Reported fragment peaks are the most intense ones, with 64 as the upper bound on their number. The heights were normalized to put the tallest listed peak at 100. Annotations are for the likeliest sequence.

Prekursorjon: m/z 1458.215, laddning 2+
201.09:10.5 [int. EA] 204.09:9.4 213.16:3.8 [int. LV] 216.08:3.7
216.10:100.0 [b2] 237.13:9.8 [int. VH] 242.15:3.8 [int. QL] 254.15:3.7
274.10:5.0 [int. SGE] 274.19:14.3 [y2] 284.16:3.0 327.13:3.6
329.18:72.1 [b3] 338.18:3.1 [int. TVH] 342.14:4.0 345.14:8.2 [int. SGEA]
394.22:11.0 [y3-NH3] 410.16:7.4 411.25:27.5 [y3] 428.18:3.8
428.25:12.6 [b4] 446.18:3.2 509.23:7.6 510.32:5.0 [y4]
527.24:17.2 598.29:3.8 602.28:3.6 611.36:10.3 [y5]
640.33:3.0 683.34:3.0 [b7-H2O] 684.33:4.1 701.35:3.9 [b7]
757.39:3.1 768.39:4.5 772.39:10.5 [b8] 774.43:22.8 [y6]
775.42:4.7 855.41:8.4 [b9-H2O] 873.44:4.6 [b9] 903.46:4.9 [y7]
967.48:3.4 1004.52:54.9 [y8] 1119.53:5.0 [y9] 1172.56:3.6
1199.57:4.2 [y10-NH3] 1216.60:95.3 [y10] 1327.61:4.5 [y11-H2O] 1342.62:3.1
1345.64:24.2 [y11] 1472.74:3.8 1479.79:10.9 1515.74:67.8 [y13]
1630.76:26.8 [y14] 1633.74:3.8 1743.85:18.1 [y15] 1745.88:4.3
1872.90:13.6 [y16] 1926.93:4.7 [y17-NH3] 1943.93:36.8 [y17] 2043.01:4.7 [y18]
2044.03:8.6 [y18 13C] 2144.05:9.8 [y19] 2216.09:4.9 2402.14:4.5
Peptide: SQLVSGEATVAELDGLEPDTEYTVHVR
Match confidence: 0.99
PTMs: none
Molecular formula: C125H199N33O47
Bonds covered: 21 of 26
Species: Homo sapiens
Observed mass: 2914.415 Da
Order taken from the database: S1-Q2, S5-E7, G15-L16, V26-R27

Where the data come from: Source species: Homo sapiens. The sample: health: Merkel cell carcinoma; material: extracellular vesicles (exosomes) from cell culture; strain: MCC13. Proteolysis was carried out with trypsin. Tandem mass spectra were obtained by HCD.